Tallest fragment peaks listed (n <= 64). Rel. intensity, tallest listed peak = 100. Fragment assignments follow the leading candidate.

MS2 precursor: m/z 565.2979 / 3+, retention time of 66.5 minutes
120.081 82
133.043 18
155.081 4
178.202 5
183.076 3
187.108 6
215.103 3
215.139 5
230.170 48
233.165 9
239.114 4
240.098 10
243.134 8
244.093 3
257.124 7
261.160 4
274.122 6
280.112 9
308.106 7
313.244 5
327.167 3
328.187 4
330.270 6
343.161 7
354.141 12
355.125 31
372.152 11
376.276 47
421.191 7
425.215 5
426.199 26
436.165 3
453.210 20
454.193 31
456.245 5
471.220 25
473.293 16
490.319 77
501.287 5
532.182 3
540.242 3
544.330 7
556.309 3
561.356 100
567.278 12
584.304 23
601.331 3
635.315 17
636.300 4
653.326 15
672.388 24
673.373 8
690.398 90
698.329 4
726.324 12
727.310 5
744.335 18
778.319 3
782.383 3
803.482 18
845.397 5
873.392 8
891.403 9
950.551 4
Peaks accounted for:
y1: 376.276
y2: 490.319
y3: 561.356
y4: 690.398
y5: 803.482
y6: 950.551
b2: 257.124
b3: 372.152
b4: 471.220
b5: 584.304
b6: 744.335
b7: 891.403
y2-NH3: 473.293
y3-NH3: 544.330
y4-H2O: 672.388
y4-NH3: 673.373
b2-H2O: 239.114
b2-NH3: 240.098
b3-H2O: 354.141
b3-NH3: 355.125
b4-H2O: 453.210
b4-NH3: 454.193
b5-NH3: 567.278
b6-H2O: 726.324
b6-NH3: 727.310
b7-H2O: 873.392
a5: 556.309
internal DV-CO: 187.108
internal DV: 215.103
internal LE-CO: 215.139
internal FL-CO: 233.165
internal LE: 243.134
internal QD: 244.093
internal FL: 261.160
internal LC(cam): 274.122
internal C(cam)F-CO: 280.112
internal C(cam)F: 308.106
internal DVL: 328.187
internal QDV: 343.161
internal LC(cam)F: 421.191
internal QDVL: 456.245
Imm-F: 120.081
Imm-C(cam): 133.043
intact tag: 230.170
Sequence: QQDVLC(cam)FLEANK(tmt) 99%
Elemental formula: C71[13C]4H121N18[15N]O23S; Monoisotopic mass: 1692.8708 Da; Mass error: +0.6 ppm; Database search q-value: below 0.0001; Protein match: Adapter Sh3bgrl (Sh3bgrl, Q9JJU8); Protein positions: 20-31; Protein's organism: Mus musculus; Neutral mass: 1692.872 Da; Order not shown by the fragments: none

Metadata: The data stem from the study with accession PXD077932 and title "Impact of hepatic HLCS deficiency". Source species: Mus musculus. Conditions of this sample: run type: fraction series; material: liver; genotype: Hlcs floxed; time: 24 h fasted; tmt mix: eGFP-injected control and iCre-injected Hlcs liver knockout; fraction: 14. The protease used was trypsin. These are HCD spectra acquired on Orbitrap Fusion Lumos.